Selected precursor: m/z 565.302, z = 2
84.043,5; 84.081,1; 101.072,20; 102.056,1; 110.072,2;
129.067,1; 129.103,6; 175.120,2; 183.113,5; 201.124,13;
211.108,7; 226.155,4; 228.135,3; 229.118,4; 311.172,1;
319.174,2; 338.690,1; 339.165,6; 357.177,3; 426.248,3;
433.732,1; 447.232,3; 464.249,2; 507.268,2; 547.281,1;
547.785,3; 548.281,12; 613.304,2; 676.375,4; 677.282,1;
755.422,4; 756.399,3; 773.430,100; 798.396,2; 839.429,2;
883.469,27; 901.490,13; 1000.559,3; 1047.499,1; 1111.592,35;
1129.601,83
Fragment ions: 175.120 (y1 +R) | 319.174 (y3 +GS) | 447.232 (y4 +Q) | 548.281 (y5 +T) | 676.375 (y6 +K) | 338.690 (y6 2+) | 773.430 (y7 +P) | 901.490 (y8 +Q) | 1000.559 (y9 +V) | 229.118 (b2 +EV) | 357.177 (b3 +Q) | 755.422 (y7-H2O) | 756.399 (y7-NH3) | 883.469 (y8-H2O) | 211.108 (b2-H2O) | 339.165 (b3-H2O) | 102.056 (a1) | 201.124 (a2) | 1129.601 (p) | 226.155 (int PK) | 228.135 (int VQ) | 84.081 (K-NH3 immonium) | 101.072 (Q immonium)
Call: EVQPKTQGSR
Confidence: high
Could also be: none found
PTMs: none | Chemical formula: C46H80N16O17 | Calculated mass: 1128.5887 Da | Bond coverage: 8 of 9 | Source protein: DNA mismatch repair protein Msh6 (MSH6, P52701) | Species: Homo sapiens | Neutral mass: 1128.589 Da

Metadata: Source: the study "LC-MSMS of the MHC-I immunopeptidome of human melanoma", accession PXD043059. Biological source: Homo sapiens. The sample: extract: MHC class I immunoprecipitated peptides. Enzyme: none (no digestion step). Run on orbitrap.